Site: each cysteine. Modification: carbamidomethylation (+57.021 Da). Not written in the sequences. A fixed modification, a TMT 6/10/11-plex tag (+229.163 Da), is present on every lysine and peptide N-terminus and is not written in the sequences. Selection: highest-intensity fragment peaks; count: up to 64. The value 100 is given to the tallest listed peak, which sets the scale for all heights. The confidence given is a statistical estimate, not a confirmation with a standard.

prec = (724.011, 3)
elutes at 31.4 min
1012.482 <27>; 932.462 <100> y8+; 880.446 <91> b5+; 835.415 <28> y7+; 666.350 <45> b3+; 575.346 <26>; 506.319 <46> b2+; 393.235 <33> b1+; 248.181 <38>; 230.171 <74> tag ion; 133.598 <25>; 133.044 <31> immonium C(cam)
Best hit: YLCVDCPTPSQCVVSR (strong)
PTMs: only the fixed ones
Molecular formula: C88[13C]4H149N24[15N]O29S3
Calculated monoisotopic mass: 2169.0220 Da
Share of listed intensity explained: 79%
Bonds covered: 6 of 15
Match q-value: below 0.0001
Protein: Piwi-like protein 1 (piwil1, Q8UVX0)
Residues: 571-586
Taxon: Danio rerio

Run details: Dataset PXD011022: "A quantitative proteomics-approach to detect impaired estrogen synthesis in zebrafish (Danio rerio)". The sample comes from Danio rerio. Recorded for this sample: material: testis; time: 21 days exposure. enzyme=trypsin. Spectra from Q Exactive.